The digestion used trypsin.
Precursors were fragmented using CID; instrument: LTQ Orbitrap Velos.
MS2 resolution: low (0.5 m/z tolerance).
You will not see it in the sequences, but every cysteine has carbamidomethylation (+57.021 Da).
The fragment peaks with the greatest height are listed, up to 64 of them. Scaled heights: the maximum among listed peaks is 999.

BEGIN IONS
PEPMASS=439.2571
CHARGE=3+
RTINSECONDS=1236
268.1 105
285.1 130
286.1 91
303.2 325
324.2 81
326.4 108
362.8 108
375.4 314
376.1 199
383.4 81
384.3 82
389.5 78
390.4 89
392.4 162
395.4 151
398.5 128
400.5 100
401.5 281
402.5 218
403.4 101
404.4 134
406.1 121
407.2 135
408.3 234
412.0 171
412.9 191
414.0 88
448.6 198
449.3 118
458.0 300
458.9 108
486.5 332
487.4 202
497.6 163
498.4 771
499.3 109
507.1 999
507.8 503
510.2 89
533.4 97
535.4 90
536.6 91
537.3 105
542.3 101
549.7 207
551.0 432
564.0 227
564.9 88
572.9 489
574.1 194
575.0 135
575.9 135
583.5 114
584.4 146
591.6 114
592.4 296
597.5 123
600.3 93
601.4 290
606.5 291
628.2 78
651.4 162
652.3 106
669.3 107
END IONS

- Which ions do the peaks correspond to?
  669.3: y5 | 458.0: y7^2+ | 507.1: y8^2+ | 572.9: y9^2+ | 601.4: y10^2+ | 303.2: b3 | 324.2: b6^2+ | 583.5: b10^2+ | 389.5: b10^3+ | 401.5: y6^2+ or y10^3+

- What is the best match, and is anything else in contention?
  - NGMVLK(+4)PHFHK(+4) | near certain, 99%

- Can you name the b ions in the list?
  b3, b6 and b10.

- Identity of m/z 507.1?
  That peak, m/z 507.1, is y8^2+: the last 8 residues (VLKPHFHK), charge 2+.